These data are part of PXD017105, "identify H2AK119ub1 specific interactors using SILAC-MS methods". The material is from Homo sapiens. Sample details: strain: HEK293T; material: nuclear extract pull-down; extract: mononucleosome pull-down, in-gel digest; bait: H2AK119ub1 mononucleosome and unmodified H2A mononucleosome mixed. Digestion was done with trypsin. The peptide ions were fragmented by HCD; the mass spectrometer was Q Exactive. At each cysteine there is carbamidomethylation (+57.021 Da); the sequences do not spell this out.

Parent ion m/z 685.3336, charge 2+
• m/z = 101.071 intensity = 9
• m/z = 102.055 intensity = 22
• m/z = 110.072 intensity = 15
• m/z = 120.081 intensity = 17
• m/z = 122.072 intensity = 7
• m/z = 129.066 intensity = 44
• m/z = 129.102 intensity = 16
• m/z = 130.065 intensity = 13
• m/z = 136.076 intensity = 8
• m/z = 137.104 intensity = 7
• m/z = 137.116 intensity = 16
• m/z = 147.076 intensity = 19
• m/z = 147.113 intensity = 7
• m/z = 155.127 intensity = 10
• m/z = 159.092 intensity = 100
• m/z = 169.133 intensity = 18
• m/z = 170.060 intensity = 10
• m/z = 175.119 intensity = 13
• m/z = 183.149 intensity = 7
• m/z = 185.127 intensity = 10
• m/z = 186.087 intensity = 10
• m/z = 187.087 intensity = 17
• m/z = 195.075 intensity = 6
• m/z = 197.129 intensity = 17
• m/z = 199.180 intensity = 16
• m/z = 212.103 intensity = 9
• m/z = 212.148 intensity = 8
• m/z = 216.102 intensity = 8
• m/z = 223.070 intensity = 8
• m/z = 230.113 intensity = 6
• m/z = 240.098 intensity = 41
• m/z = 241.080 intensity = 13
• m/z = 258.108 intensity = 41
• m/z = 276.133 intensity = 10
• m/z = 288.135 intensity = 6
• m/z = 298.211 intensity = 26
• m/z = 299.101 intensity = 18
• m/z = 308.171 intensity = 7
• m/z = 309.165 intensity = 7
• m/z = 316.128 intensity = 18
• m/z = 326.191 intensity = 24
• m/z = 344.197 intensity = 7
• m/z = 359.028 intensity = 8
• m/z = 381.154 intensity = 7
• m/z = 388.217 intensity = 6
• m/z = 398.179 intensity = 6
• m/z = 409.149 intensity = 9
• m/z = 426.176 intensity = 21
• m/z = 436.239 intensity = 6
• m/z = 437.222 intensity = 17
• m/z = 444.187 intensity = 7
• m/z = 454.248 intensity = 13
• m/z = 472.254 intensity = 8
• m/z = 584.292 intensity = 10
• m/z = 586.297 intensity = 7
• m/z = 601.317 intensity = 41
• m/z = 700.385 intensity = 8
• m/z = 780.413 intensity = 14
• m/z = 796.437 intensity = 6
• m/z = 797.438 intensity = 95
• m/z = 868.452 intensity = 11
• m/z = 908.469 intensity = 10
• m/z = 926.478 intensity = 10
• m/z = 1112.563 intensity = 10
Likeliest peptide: EQWEPVFQNGK[+8.0142]
How sure: firm
Mods: a heavy SILAC label on K11
Molecular formula: C56[13C]6H88N14[15N]2O19
Calculated monoisotopic mass: 1368.6554 Da
Share of listed intensity explained: 65%
Backbone bonds with an ion: 9 of 10
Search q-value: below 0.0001
From protein: Protein FRG1 (FRG1, Q14331)
Protein positions: 136-146
Observed mass: 1368.653 Da
Peaks accounted for: immonium Q at 101.071, a1 at 102.055, immonium F at 120.081, y1-18 at 137.116, y1 at 155.127, immonium W at 159.092, int(PV-28) at 169.133, int(PV) at 197.129, y2 at 212.148, a2 at 230.113, b2-18 at 240.098, b2-17 at 241.080, b2 at 258.108, int(FQ) at 276.133, int(WE-28) at 288.135, y3-17 at 309.165, int(WE) at 316.128, y3 at 326.191, int(PVF) at 344.197, b3-18 at 426.176, y4-18 at 436.239, y4-17 at 437.222, b3 at 444.187, y4 at 454.248, int(PVFQ) at 472.254, y5-17 at 584.292, int(PVFQN) at 586.297, y5 at 601.317, y6 at 700.385, y7-17 at 780.413, y7 at 797.438, y8-18 at 908.469, y8 at 926.478, y9 at 1112.563